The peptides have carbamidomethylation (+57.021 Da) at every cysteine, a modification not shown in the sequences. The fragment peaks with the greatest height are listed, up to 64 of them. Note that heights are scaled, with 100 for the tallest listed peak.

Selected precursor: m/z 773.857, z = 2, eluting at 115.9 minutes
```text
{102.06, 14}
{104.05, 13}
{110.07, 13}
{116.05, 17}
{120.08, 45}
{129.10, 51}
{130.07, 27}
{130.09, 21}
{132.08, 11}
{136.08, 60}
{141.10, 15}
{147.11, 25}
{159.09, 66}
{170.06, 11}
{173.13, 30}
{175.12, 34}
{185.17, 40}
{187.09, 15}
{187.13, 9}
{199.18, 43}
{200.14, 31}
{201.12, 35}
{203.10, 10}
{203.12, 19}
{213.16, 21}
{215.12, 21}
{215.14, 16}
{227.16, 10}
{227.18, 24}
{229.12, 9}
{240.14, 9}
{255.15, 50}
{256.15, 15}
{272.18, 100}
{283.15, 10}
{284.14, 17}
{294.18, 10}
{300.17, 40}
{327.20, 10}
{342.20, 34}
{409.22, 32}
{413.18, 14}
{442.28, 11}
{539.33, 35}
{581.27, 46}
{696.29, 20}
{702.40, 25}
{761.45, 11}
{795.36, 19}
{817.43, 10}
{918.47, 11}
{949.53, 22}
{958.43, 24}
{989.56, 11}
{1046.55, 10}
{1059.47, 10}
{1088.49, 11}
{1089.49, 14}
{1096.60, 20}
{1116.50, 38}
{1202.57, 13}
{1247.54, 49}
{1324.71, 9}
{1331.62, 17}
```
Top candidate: WLMGTYVDGDSFR
Reliability: secure
Could also be: none found
Modifications: none
Formula: C70H99N17O21S
Bonds covered: 9 of 12
From protein: TauD/TfdA-like domain-containing protein (CAALFM_C704310CA, A0A1D8PRK5)
Protein positions: 383-395
Species: Candida albicans
Measured neutral mass: 1545.699 Da
Order taken from the database: W1-L2, G9-D10, S11-F12
Ion assignments: 104.05 M immonium | 120.08 F immonium | 136.08 Y immonium | 159.09 W immonium | 175.12 y1 | 272.18 a2 | 300.17 b2 | 409.22 y3 | 581.27 y5 | 696.29 y6 | 795.36 y7 | 958.43 y8 | 1059.47 y9 | 1116.50 y10 | 1247.54 y11

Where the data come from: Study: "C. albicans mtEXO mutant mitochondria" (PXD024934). The sample was taken from Candida albicans. Digestion of the proteins employed trypsin. The measurements used LTQ Orbitrap Elite as the mass spectrometer and HCD for fragmentation.